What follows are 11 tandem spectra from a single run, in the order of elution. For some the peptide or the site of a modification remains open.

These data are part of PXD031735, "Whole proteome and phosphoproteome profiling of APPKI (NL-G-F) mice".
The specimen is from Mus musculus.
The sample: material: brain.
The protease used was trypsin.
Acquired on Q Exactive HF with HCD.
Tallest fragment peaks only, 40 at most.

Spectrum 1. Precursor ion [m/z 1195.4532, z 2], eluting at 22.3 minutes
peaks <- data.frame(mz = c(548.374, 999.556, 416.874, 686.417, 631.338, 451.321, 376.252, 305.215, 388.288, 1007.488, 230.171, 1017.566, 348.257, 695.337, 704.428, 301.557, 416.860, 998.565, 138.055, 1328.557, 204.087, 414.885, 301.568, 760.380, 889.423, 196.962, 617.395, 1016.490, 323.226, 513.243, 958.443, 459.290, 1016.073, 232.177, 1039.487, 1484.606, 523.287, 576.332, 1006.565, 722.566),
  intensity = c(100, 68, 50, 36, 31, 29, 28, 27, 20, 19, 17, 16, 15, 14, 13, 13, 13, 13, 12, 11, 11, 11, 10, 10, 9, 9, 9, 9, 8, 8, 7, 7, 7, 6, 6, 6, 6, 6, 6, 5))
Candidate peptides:
1. (+304.21)-AM(+15.99)GDEES(+79.97)GES(+79.97)DSS(+79.97)PK(+304.21) [leaning]
Fragment ions: 451.321 (y1), 548.374 (y2), 376.252 (b1), 523.287 (b2), 695.337 (b4), 617.395 (y3-H3PO4), 704.428 (y4-H3PO4), 459.290 (b2-CH4SO), 631.338 (b4-CH4SO), 760.380 (b5-CH4SO), 889.423 (b6-CH4SO), 348.257 (a1), 305.215 (intact tag)

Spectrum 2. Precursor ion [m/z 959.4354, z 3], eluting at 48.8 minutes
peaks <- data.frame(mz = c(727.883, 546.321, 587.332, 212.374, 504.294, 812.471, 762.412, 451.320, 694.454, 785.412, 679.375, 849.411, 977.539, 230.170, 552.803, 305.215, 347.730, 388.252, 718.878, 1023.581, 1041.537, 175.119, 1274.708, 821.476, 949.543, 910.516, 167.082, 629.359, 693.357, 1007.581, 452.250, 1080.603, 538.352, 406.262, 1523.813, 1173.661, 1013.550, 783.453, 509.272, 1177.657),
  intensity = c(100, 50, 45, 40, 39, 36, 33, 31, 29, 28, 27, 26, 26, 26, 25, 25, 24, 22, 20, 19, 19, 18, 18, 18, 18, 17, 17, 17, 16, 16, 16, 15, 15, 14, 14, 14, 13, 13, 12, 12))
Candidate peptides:
1. (+304.21)-M(+15.99)GPSSS(+79.97)PIPS(+79.97)PSPS(+79.97)PTDSK(+304.21)R [tentative]
2. (+304.21)-M(+15.99)GPSS(+79.97)SPIPS(+79.97)PSPS(+79.97)PTDSK(+304.21)R [doubtful]
3. (+304.21)-M(+15.99)GPSSS(+79.97)PIPSPS(+79.97)PS(+79.97)PTDSK(+304.21)R [doubtful]
The doubt is over which residue is modified.
Fragment ions for the leading candidate: 175.119 (y1), 694.454 (y3), 347.730 (y3++), 1007.581 (y6), 504.294 (y6++), 452.250 (b1), 509.272 (b2), 693.357 (b4), 1173.661 (y8-H3PO4), 587.332 (y8-H3PO4++), 679.375 (y10-H3PO4++), 629.359 (b4-CH4SO), 849.411 (b6-H3PO4), 305.215 (intact tag)

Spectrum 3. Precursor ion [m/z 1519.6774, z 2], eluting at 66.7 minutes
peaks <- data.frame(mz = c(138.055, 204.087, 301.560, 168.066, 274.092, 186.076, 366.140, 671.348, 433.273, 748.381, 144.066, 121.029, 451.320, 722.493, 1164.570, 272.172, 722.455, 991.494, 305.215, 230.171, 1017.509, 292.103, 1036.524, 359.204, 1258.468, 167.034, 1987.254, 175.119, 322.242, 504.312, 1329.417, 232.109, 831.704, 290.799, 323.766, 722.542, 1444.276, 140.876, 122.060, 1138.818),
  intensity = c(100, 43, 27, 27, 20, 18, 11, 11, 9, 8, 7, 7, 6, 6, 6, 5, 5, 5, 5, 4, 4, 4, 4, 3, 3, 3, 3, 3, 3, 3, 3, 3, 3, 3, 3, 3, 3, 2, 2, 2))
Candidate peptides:
1. (+304.21)-QAEDTISNASSQLSS(+79.97)PPTS(+79.97)PQSSPR isolated at M+2 [doubtful]
2. (+304.21)-QAEDT(+79.97)ISNASSQLSSPPTS(+79.97)PQSSPR isolated at M+2 [doubtful]
3. (+304.21)-QAEDT(+79.97)ISNASSQLSS(+79.97)PPTSPQSSPR isolated at M+2 [doubtful]
4. (+304.21)-QAEDTIS(+79.97)NASSQLSSPPTS(+79.97)PQSSPR isolated at M+2 [doubtful]
The doubt is over which residue is modified.
Fragment ions for the leading candidate: 175.119 (y1), 272.172 (y2), 359.204 (y3), 671.348 (y6), 433.273 (b1), 504.312 (b2), 748.381 (b4), 305.215 (intact tag)

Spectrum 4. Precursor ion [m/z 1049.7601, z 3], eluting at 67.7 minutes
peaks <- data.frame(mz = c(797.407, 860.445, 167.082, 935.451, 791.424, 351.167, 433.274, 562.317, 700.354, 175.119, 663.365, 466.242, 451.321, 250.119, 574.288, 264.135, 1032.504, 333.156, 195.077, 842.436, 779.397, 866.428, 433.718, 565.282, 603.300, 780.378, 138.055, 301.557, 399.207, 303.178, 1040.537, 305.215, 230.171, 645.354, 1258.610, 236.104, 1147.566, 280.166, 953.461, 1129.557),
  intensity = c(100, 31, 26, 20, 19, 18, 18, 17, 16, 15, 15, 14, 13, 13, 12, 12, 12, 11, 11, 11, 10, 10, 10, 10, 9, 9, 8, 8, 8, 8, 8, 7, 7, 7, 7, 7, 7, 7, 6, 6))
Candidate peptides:
1. (+304.21)-QETQS(+79.97)PTMS(+79.97)PLAS(+79.97)PPSS(+79.97)PPHYQR [leaning]
2. (+304.21)-QETQS(+79.97)PT(+79.97)MSPLAS(+79.97)PPSS(+79.97)PPHYQR [doubtful]
3. (+304.21)-QETQS(+79.97)PT(+79.97)MS(+79.97)PLASPPSS(+79.97)PPHYQR [doubtful]
The doubt is over which residue is modified.
Fragment ions for the leading candidate: 175.119 (y1), 303.178 (y2), 466.242 (y3), 603.300 (y4), 700.354 (y5), 797.407 (y6), 399.207 (y6++), 433.274 (b1), 562.317 (b2), 663.365 (b3), 791.424 (b4), 780.378 (y6-NH3), 866.428 (y7-H3PO4), 433.718 (y7-H3PO4++), 953.461 (y8-H3PO4), 1147.566 (y10-H3PO4), 574.288 (y10-H3PO4++), 645.354 (b3-H2O), 860.445 (b5-H3PO4), 305.215 (intact tag)

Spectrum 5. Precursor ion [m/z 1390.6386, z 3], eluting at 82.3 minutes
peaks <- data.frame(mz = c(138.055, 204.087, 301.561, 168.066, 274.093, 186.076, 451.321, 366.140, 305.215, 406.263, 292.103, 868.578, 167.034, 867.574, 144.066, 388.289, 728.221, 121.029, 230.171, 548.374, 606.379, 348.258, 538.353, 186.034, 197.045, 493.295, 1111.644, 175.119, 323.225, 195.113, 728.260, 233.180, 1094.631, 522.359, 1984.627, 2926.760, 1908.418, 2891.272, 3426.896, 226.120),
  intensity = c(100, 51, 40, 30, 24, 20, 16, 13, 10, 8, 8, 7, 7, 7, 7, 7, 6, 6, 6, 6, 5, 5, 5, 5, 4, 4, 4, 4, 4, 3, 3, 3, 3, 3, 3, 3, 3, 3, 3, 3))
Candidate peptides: no reliable match

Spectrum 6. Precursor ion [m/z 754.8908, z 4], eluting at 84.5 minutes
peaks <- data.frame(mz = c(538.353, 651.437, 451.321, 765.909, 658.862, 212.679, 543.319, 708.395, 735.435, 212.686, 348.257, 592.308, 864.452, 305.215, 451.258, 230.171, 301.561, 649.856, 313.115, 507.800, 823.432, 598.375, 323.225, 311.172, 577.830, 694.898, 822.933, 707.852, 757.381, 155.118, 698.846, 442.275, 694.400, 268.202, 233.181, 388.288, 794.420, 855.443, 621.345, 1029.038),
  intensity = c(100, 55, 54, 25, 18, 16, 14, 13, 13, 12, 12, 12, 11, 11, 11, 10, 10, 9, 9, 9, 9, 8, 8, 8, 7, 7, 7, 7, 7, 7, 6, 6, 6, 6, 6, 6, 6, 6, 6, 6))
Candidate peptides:
1. (+304.21)-HRHPS(+79.97)LASSGVN(+0.98)GGT(+79.97)QLSILSK(+304.21) isolated at M+1 [fairly confident]
Chemical formula: C111[13C]14H211N33[15N]4O44P2
Fragment ions: 451.321 (y1), 538.353 (y2), 651.437 (y3), 442.275 (b1), 598.375 (b2), 735.435 (b3), 592.308 (b7++), 707.852 (b10++), 757.381 (b11++), 864.452 (y14-H2O++), 451.258 (b5-H3PO4++), 507.800 (b6-H3PO4++), 543.319 (b7-H3PO4++), 658.862 (b10-H3PO4++), 698.846 (b10-H2O++), 708.395 (b11-H3PO4++), 765.909 (b12-H3PO4++), 794.420 (b13-H3PO4++), 822.933 (b14-H3PO4++), 305.215 (intact tag), 823.432 (b14-H3PO4++ iso1)

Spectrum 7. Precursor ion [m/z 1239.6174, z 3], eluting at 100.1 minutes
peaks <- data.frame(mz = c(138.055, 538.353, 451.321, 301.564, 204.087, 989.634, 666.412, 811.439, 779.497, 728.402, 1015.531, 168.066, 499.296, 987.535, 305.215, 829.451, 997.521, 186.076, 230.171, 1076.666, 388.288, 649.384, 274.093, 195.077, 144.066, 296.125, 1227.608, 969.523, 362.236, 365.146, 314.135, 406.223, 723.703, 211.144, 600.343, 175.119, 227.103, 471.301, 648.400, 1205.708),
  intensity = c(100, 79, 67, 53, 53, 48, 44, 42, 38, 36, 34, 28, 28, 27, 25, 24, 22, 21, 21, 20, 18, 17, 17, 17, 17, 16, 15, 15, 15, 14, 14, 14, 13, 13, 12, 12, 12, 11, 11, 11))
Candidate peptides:
1. (+304.21)-GHTQTWPDTSS(+79.97)PEVM(+15.99)QTQVESPLLQSK(+304.21) isolated at M+1 [leaning]
2. (+304.21)-GHTQTWPDTS(+79.97)SPEVM(+15.99)QTQVESPLLQSK(+304.21) isolated at M+1 [doubtful]
3. (+304.21)-GHTQTWPDTSSPEVM(+15.99)QT(+79.97)QVESPLLQSK(+304.21) isolated at M+1 [doubtful]
4. (+304.21)-GHTQTWPDT(+79.97)SSPEVM(+15.99)QTQVESPLLQSK(+304.21) isolated at M+1 [doubtful]
The doubt is over which residue is modified.
Fragment ions for the leading candidate: 451.321 (y1), 538.353 (y2), 666.412 (y3), 779.497 (y4), 989.634 (y6), 1076.666 (y7), 1205.708 (y8), 362.236 (b1), 499.296 (b2), 600.343 (b3), 728.402 (b4), 829.451 (b5), 1015.531 (b6), 1227.608 (b8), 648.400 (y3-H2O), 649.384 (y3-NH3), 811.439 (b5-H2O), 406.223 (b5-H2O++), 997.521 (b6-H2O), 471.301 (a2), 987.535 (a6), 211.144 (PL internal), 227.103 (PE internal), 296.125 (PDT-H2O internal), 314.135 (PDT internal), 305.215 (intact tag)

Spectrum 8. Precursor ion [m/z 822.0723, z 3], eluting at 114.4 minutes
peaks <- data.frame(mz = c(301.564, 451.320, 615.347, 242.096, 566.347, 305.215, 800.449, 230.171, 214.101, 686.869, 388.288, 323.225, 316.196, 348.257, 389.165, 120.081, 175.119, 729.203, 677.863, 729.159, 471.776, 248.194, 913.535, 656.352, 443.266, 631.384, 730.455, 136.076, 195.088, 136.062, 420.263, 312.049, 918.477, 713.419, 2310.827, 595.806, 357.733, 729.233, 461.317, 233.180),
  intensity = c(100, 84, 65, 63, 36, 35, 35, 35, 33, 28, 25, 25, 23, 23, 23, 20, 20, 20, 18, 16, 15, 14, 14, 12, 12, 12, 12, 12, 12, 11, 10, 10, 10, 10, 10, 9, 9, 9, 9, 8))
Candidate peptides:
1. (+304.21)-RTS(+79.97)VHGVS(+79.97)FDISFDK(+304.21) isolated at M+1 [leaning]
2. (+304.21)-RT(+79.97)SVHGVS(+79.97)FDISFDK(+304.21) isolated at M+1 [doubtful]
The doubt is over which residue is modified.
Fragment ions for the leading candidate: 451.320 (y1), 566.347 (y2), 713.419 (y3), 800.449 (y4), 913.535 (y5), 461.317 (b1), 631.384 (b3-H3PO4), 316.196 (b3-H3PO4++), 730.455 (b4-H3PO4), 595.806 (b8-H3PO4++), 120.081 (immonium F), 305.215 (intact tag)

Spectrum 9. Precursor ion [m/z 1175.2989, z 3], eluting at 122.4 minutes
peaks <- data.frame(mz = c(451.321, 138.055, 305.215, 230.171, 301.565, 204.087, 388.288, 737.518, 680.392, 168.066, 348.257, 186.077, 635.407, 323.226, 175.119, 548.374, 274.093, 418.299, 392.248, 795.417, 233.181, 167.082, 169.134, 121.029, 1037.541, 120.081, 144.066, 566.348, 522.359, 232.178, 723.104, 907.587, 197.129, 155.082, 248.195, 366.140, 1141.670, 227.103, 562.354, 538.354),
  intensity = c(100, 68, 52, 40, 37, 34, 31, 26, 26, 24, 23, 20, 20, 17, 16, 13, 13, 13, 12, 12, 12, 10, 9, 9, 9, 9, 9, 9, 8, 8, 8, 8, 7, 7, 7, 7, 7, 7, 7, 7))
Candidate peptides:
1. (+304.21)-K(+304.21)TSTDFS(+79.97)EVIK(+304.21)QELEDNDK(+304.21) isolated at M+1 [tentative]
2. (+304.21)-K(+304.21)TS(+79.97)TDFSEVIK(+304.21)QELEDNDK(+304.21) isolated at M+1 [doubtful]
3. (+304.21)-K(+304.21)TST(+79.97)DFSEVIK(+304.21)QELEDNDK(+304.21) isolated at M+1 [doubtful]
4. (+304.21)-K(+304.21)T(+79.97)STDFSEVIK(+304.21)QELEDNDK(+304.21) isolated at M+1 [doubtful]
The doubt is over which residue is modified.
Fragment ions for the leading candidate: 451.321 (y1), 566.348 (y2), 680.392 (y3), 795.417 (y4), 1037.541 (y6), 737.518 (b1), 1141.670 (b5), 907.587 (b3-H2O), 120.081 (immonium F), 305.215 (intact tag)

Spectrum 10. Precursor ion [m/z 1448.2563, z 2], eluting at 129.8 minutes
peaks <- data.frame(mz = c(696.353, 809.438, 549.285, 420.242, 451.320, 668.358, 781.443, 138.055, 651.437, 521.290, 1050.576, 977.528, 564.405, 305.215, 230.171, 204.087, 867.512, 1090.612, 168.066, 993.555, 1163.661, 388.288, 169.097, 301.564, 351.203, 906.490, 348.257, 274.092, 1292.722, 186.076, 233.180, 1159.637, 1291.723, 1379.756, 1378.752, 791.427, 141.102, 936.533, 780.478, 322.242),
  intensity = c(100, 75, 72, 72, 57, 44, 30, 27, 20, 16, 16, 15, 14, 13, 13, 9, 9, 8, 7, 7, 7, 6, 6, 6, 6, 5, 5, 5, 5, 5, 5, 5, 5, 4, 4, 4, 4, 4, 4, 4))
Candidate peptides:
1. (+304.21)-DEFLPALSLQSGALGGS(+79.97)SESLK(+304.21) isolated at M+1 [fairly confident]
Chemical formula: C112[13C]14H207N26[15N]4O44P
Fragment ions: 451.320 (y1), 564.405 (y2), 651.437 (y3), 780.478 (y4), 867.512 (y5), 420.242 (b1), 549.285 (b2), 696.353 (b3), 809.438 (b4), 906.490 (b5), 977.528 (b6), 1090.612 (b7), 936.533 (y6-H3PO4), 993.555 (y7-H3PO4), 1050.576 (y8-H3PO4), 1163.661 (y9-H3PO4), 1291.723 (y11-H3PO4), 1378.752 (y12-H3PO4), 791.427 (b4-H2O), 1159.637 (b8-H2O), 521.290 (a2), 668.358 (a3), 781.443 (a4), 141.102 (PA-CO internal), 169.097 (PA internal), 305.215 (intact tag), 1292.722 (y11-H3PO4 iso1), 1379.756 (y12-H3PO4 iso1)

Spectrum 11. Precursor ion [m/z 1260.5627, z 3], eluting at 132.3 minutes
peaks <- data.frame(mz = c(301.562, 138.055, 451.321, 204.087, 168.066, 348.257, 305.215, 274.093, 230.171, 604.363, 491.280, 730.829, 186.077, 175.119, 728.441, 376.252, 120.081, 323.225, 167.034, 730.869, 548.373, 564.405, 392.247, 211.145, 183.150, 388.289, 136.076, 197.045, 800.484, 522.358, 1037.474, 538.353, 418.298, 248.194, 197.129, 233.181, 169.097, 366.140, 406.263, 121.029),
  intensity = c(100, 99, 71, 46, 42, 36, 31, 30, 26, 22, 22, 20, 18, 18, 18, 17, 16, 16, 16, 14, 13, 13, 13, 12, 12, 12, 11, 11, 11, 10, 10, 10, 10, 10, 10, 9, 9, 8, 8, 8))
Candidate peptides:
1. (+304.21)-TS(+79.97)SGSDTDIYSFHSATEQEDLLS(+79.97)DIQQAIR isolated at M+1 [doubtful]
2. (+304.21)-TSSGS(+79.97)DTDIYSFHSATEQEDLLS(+79.97)DIQQAIR isolated at M+1 [doubtful]
3. (+304.21)-TSS(+79.97)GSDTDIYSFHSATEQEDLLS(+79.97)DIQQAIR isolated at M+1 [doubtful]
The doubt is over which residue is modified.
Fragment ions for the leading candidate: 175.119 (y1), 728.441 (y6), 406.263 (b1), 1037.474 (b8-H3PO4), 120.081 (immonium F), 136.076 (immonium Y), 305.215 (intact tag)